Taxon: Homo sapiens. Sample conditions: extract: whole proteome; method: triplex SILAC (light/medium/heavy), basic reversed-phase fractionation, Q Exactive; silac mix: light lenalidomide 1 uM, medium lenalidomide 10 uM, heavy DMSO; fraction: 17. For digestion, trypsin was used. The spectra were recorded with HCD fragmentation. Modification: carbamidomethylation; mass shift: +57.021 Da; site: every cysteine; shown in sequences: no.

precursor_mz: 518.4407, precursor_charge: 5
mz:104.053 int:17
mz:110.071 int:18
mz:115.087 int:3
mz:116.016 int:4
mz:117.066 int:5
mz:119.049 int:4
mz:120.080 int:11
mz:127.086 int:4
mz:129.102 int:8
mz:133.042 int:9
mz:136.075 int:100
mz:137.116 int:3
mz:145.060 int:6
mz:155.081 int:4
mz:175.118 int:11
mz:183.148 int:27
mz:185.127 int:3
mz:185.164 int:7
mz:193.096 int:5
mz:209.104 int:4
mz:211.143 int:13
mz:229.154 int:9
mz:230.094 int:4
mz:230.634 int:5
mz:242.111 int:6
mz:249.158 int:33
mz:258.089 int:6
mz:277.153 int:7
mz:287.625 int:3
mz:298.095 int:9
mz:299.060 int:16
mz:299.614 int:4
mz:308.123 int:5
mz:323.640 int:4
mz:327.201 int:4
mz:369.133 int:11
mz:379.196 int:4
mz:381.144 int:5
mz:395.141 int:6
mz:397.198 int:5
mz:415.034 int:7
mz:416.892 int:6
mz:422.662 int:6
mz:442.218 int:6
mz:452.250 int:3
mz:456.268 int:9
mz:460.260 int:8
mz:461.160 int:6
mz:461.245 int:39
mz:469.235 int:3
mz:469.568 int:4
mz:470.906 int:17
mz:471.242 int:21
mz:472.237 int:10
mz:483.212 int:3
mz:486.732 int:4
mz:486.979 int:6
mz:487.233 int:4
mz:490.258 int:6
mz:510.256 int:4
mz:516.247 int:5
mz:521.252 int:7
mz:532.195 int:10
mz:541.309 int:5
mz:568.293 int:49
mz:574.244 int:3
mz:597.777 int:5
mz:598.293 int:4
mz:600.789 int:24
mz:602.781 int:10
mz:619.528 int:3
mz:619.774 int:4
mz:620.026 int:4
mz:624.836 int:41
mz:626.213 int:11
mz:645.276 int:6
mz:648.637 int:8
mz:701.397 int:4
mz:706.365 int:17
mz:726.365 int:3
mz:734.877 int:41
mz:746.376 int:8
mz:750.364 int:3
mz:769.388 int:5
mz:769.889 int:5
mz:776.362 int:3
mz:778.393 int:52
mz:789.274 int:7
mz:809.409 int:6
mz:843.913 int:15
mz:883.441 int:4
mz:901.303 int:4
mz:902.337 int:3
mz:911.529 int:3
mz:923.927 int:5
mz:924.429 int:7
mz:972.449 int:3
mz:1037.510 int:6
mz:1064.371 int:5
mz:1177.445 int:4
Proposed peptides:
  LYCHAPCMSGYLVDKFADRER (99%)
Formula: C112H170N32O33S3 | Explained intensity: 64% | Bond coverage: 14 of 20 | Taxon: Homo sapiens | Precursor neutral mass: 2587.167 Da
What each peak is:
104.05 → M immonium
110.07 → H immonium
117.07 → int. SG-CO
120.08 → F immonium
133.04 → C(cam) immonium
136.08 → Y immonium
145.06 → int. SG
175.12 → y1
209.10 → int. HA
230.09 → int. PC-CO
230.63 → y3^2+
249.16 → a2
258.09 → int. PC
277.15 → b2
287.63 → b4^2+
298.10 → int. CH
308.12 → int. SGY
369.13 → int. CHA
379.20 → y9^3+
397.20 → y6^2+
416.89 → y10^3+
460.26 → y3
461.16 → int. YCH
461.25 → y7^2+
471.24 → y11^3+
490.26 → y12^3+
532.20 → int. YCHA
568.29 → y9^2+
574.24 → b4
624.84 → y10^2+
645.28 → b5
648.64 → y16^3+
706.37 → y11^2+
726.37 → y12-NH3^2+
734.88 → y12^2+
769.39 → y13-H2O^2+
769.89 → y13-H2O^2+ isotope
776.36 → y6-NH3
778.39 → y13^2+
843.91 → y14^2+
923.93 → y15^2+
924.43 → y15^2+ isotope
972.45 → y16^2+
1177.45 → b10